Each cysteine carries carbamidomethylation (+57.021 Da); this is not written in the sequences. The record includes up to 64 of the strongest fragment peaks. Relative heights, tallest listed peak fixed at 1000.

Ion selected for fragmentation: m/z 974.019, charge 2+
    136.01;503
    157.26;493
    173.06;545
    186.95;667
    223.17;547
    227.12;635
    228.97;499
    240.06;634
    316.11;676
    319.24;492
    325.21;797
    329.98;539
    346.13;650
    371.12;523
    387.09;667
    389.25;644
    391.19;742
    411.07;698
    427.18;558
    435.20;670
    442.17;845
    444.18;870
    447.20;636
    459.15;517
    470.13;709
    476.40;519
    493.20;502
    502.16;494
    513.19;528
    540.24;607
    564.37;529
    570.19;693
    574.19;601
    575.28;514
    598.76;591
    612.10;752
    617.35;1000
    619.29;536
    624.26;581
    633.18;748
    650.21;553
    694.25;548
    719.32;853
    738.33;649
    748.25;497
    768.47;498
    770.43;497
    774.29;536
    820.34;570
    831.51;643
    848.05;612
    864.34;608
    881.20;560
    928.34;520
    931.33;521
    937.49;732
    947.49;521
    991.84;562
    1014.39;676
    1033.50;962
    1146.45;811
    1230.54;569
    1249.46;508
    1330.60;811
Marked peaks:
346.13  y3+
1033.50  y10+
1146.45  y11+
1330.60  y13+
240.06  b3-NH3+
387.09  b4-NH3+
228.97  a3+
617.35  y6+ or b6+
Top candidate: AANFNVLALTVDTITGGNR
Confidence: 0.90
Lower-ranked matches: none close
Modified residues: none; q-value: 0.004; Protein: L-lactate dehydrogenase (Cytochrome) (Tery_2488, Q111X9); Protein positions: 149-167; Measured neutral mass: 1946.023 Da; Order taken from the database: A1-V6, L7-A8, T10-G16, G17-R19

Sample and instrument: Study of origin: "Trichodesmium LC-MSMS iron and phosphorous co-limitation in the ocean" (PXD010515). This one is from Trichodesmium erythraeum IMS101. Sample conditions: strain: IMS101. Enzymatic digestion was performed using trypsin. The experiment used Orbitrap Fusion as its mass spectrometer. Fragment tolerance: 0.5 m/z.